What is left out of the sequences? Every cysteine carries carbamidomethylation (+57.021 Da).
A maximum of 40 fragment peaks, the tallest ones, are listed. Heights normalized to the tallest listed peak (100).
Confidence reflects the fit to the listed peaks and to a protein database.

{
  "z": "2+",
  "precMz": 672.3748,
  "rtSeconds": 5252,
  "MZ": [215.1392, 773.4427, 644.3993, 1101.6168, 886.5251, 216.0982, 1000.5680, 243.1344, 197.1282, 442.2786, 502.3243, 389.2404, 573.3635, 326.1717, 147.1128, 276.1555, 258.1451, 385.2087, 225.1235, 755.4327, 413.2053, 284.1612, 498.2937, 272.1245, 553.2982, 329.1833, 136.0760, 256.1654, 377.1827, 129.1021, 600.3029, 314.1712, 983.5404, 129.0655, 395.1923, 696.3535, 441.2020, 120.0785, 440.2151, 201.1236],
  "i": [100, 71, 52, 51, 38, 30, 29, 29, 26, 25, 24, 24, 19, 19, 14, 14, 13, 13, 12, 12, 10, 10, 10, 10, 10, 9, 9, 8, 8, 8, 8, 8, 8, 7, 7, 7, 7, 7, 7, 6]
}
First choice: EITNLEAALLEK
How sure: 0.99
Mods: none
Matched intensity: 82%
Bonds covered: 10 of 11
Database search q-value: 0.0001
Observed mass: 1342.735 Da
Order not fixed by the main ion series: E1-I2
Assignments:
129.1021	y1-H2O
147.1128	y1
215.1392	a2
216.0982	int TN
225.1235	b2-H2O
243.1344	b2
256.1654	int AAL
258.1451	y2-H2O
272.1245	int EAA
276.1555	y2
314.1712	int LEA
326.1717	b3-H2O
329.1833	int ITN
385.2087	int LEAA
389.2404	y3
440.2151	b4-H2O
441.2020	b4-NH3
502.3243	y4
553.2982	b5-H2O
573.3635	y5
644.3993	y6
755.4327	y7-H2O
773.4427	y7
886.5251	y8
983.5404	y9-NH3
1000.5680	y9
1101.6168	y10

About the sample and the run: Sample conditions: organism: Cuerna striata; material: spermatostyles (pooled from several males); extract: SDS-PAGE gel slice, in-gel tryptic digest; fraction: gel slice 3. Protein digestion was performed with trypsin. The measurements were made on Orbitrap Fusion Lumos.